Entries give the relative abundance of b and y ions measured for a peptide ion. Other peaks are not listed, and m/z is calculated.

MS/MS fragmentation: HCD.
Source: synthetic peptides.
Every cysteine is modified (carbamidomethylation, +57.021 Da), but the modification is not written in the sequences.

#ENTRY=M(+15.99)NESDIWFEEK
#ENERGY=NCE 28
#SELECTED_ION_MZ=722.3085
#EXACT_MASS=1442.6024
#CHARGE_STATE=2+
mass | Rel. Int. | assignment
---: | ---: | ---:
147.113 | 150 | y1
262.086 | 681 | b2
276.155 | 305 | y2
391.128 | 447 | b3
405.198 | 309 | y3
426.219 | 4 | y6++
478.160 | 65 | b4
552.266 | 705 | y4
593.187 | 181 | b5
648.791 | 6 | y10++
706.271 | 89 | b6
738.346 | 867 | y5
851.430 | 331 | y6
892.351 | 58 | b7
966.457 | 351 | y7
1039.419 | 36 | b8
1053.489 | 1000 | y8
1168.462 | 26 | b9
1182.531 | 506 | y9
1296.574 | 191 | y10

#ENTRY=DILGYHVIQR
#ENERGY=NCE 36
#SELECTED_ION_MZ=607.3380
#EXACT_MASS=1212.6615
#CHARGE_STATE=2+
mass | Rel. Int. | assignment
---: | ---: | ---:
175.119 | 239 | y1
229.118 | 489 | b2
303.178 | 137 | y2
326.698 | 444 | y5++
342.202 | 53 | b3
399.224 | 142 | b4
399.711 | 13 | b7++
408.230 | 118 | y6++
416.262 | 355 | y3
436.741 | 259 | y7++
493.283 | 323 | y8++
515.330 | 519 | y4
549.825 | 13 | y9++
652.389 | 566 | y5
699.346 | 71 | b6
798.414 | 36 | b7
815.452 | 216 | y6
872.474 | 1000 | y7
985.558 | 539 | y8

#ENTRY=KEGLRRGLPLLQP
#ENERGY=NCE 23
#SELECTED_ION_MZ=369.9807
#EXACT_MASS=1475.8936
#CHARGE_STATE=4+
mass | Rel. Int. | assignment
---: | ---: | ---:
116.071 | 632 | y1
336.542 | 45 | b9+++
370.730 | 33 | b6++
374.237 | 322 | b10+++
411.931 | 197 | b11+++
454.617 | 71 | b12+++
560.851 | 1000 | b10++
617.393 | 620 | b11++

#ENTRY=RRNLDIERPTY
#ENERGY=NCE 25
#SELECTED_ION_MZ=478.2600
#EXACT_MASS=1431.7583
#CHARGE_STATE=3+
mass | Rel. Int. | assignment
---: | ---: | ---:
157.108 | 18 | b2++
182.081 | 99 | y1
214.130 | 47 | b3++
270.672 | 15 | b4++
328.185 | 1000 | b5++
380.182 | 42 | y3
384.727 | 22 | b6++
449.249 | 51 | b7++
527.299 | 75 | b8++
536.283 | 53 | y4
665.325 | 129 | y5
778.409 | 450 | y6
893.436 | 41 | y7
1006.520 | 23 | y8

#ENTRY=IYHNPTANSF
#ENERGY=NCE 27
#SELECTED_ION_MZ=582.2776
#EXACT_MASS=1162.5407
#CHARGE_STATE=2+
mass | Rel. Int. | assignment
---: | ---: | ---:
166.086 | 706 | y1
253.118 | 1000 | y2
277.155 | 48 | b2
363.682 | 53 | b6++
367.161 | 141 | y3
399.201 | 52 | b7++
414.214 | 328 | b3
438.198 | 56 | y4
456.222 | 173 | b8++
499.738 | 425 | b9++
528.257 | 673 | b4
625.309 | 43 | b5
636.299 | 130 | y6
726.357 | 378 | b6
750.342 | 32 | y7
797.394 | 646 | b7
887.401 | 45 | y8
911.437 | 673 | b8
998.469 | 365 | b9
1050.464 | 29 | y9

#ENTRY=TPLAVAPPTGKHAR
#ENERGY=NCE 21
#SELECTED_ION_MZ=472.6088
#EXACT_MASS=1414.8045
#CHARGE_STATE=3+
mass | Rel. Int. | assignment
---: | ---: | ---:
175.119 | 13 | y1
192.111 | 11 | y3++
199.108 | 181 | b2
312.192 | 222 | b3
383.229 | 277 | b4
383.720 | 38 | y7++
432.246 | 744 | y8++
467.764 | 662 | y9++
482.297 | 130 | b5
517.299 | 772 | y10++
517.306 | 772 | b11++
552.817 | 1000 | y11++
568.331 | 57 | y5
609.359 | 772 | y12++
657.886 | 57 | y13++
669.379 | 45 | y6
766.432 | 66 | y7
863.485 | 93 | y8

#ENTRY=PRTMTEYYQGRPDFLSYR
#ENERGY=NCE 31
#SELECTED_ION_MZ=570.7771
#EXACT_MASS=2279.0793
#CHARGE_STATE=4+
mass | Rel. Int. | assignment
---: | ---: | ---:
175.119 | 96 | y1
243.628 | 12 | b4++
254.161 | 22 | b2
294.152 | 37 | b5++
338.182 | 34 | y2
355.209 | 25 | b3
358.673 | 99 | b6++
413.547 | 16 | y10+++
425.214 | 129 | y3
440.205 | 58 | b7++
449.227 | 17 | y7++
467.902 | 31 | y11+++
486.249 | 120 | b4
527.277 | 15 | y8++
538.298 | 50 | y4
555.788 | 644 | y9++
587.297 | 116 | b5
619.817 | 1000 | y10++
648.309 | 32 | b16+++
685.367 | 126 | y5
692.327 | 17 | b11++
701.349 | 826 | y11++
716.340 | 578 | b6
728.349 | 19 | y17+++
782.881 | 319 | y12++
798.367 | 55 | b13++
800.394 | 25 | y6
847.402 | 56 | y13++
871.901 | 34 | b14++
879.403 | 269 | b7
897.446 | 61 | y7
1042.466 | 28 | b8

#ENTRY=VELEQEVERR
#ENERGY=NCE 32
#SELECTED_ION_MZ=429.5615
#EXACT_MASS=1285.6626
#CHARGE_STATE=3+
mass | Rel. Int. | assignment
---: | ---: | ---:
166.114 | 27 | y2++
175.119 | 150 | y1
229.118 | 164 | b2
280.169 | 39 | y4++
331.220 | 118 | y2
342.202 | 4 | b3
344.690 | 18 | y5++
408.720 | 208 | y6++
460.263 | 13 | y3
471.245 | 3 | b4
473.241 | 232 | y7++
529.783 | 1000 | y8++
559.331 | 29 | y4
594.304 | 699 | y9++
599.304 | 12 | b5
688.374 | 17 | y5
728.346 | 11 | b6
816.432 | 17 | y6
945.475 | 12 | y7

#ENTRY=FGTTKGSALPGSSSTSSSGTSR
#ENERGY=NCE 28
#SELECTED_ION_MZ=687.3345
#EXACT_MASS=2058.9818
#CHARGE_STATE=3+
mass | Rel. Int. | assignment
---: | ---: | ---:
420.220 | 49 | y4
507.252 | 95 | y5
522.234 | 52 | y11++
552.788 | 94 | b12++
594.284 | 205 | y6
599.271 | 1000 | y13++
681.316 | 497 | y7
750.378 | 202 | b8
782.364 | 273 | y8
863.462 | 911 | b9
869.396 | 253 | y9
956.428 | 157 | y10
1043.460 | 76 | y11
1100.481 | 121 | y12

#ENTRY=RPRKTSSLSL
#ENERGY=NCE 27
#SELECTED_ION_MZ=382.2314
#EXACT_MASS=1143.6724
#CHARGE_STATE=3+
mass | Rel. Int. | assignment
---: | ---: | ---:
132.102 | 443 | y1
219.134 | 315 | y2
254.161 | 19 | b2
407.238 | 109 | b7++
463.780 | 769 | b8++
507.296 | 1000 | b9++

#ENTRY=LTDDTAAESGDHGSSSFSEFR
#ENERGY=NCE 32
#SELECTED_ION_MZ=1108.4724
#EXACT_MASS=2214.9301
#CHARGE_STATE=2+
mass | Rel. Int. | assignment
---: | ---: | ---:
175.119 | 240 | y1
215.139 | 121 | b2
322.187 | 432 | y2
538.262 | 126 | y4
700.297 | 231 | y13++
764.819 | 172 | y14++
772.362 | 196 | y6
800.337 | 488 | y15++
835.856 | 249 | y16++
859.394 | 197 | y7
886.380 | 508 | y17++
943.893 | 281 | y18++
946.427 | 281 | y8
1003.448 | 663 | y9
1051.930 | 245 | y20++
1140.507 | 1000 | y10
1213.497 | 133 | b12
1312.555 | 380 | y12
1399.587 | 873 | y13
1528.630 | 542 | y14
1599.667 | 519 | y15
1670.704 | 212 | y16

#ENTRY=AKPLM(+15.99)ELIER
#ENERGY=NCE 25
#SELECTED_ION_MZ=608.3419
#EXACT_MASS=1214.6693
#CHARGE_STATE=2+
mass | Rel. Int. | assignment
---: | ---: | ---:
175.119 | 25 | y1
200.139 | 169 | b2
297.192 | 3 | b3
304.162 | 13 | y2
403.707 | 2 | y6++
410.276 | 4 | b4
417.246 | 14 | y3
460.250 | 10 | y7++
508.776 | 1000 | y8++
521.286 | 68 | b9++
530.330 | 15 | y4
557.312 | 2 | b5
572.823 | 39 | y9++
659.372 | 19 | y5
686.354 | 4 | b6
799.438 | 4 | b7
806.408 | 47 | y6
912.522 | 5 | b8
919.492 | 25 | y7
1016.544 | 401 | y8
1041.565 | 15 | b9